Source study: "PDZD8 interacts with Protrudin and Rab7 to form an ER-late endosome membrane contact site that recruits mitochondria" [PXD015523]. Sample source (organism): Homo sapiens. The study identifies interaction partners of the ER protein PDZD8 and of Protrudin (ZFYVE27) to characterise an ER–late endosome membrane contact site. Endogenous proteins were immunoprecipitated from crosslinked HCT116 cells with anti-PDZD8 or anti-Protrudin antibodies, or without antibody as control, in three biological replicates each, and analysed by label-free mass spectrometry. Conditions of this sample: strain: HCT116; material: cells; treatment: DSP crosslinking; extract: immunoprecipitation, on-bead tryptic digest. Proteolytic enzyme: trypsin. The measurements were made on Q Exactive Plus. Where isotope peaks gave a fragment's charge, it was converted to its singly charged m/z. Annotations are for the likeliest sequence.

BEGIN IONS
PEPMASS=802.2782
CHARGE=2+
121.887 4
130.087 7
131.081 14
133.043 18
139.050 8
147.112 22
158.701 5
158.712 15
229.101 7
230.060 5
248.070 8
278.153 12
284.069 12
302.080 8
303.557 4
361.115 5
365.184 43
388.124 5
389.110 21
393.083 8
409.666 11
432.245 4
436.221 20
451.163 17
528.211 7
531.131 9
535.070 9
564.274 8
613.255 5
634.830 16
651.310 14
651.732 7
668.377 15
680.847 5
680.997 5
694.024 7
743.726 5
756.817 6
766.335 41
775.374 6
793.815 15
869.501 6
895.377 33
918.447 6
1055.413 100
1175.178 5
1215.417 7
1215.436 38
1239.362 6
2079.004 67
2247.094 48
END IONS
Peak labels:
- y1-NH3, 130.087
- Imm-C(cam), 133.043
- y1, 147.112
- int(SC[Carbamidomethyl]-H2O), 230.060
- int(SC[Carbamidomethyl]), 248.070
- y2, 278.153
- b3-H2O, 284.069
- b3, 302.080
- a4, 361.115
- y3, 365.184
- b4, 389.110
- y4, 436.221
- y9²⁺, 528.211
- b5-H2O, 531.131
- y5, 564.274
- y6, 651.310
- y11²⁺, 651.732
- y7, 766.335
- y8, 895.377
- y9, 1055.413
- y10, 1215.436
- b11, 1239.362
Best match: C[Pyro-carbamidomethyl]SASC[Carbamidomethyl]C[Carbamidomethyl]EDSQASMK
ID confidence: leaning
Precursor neutral mass: 1602.542 Da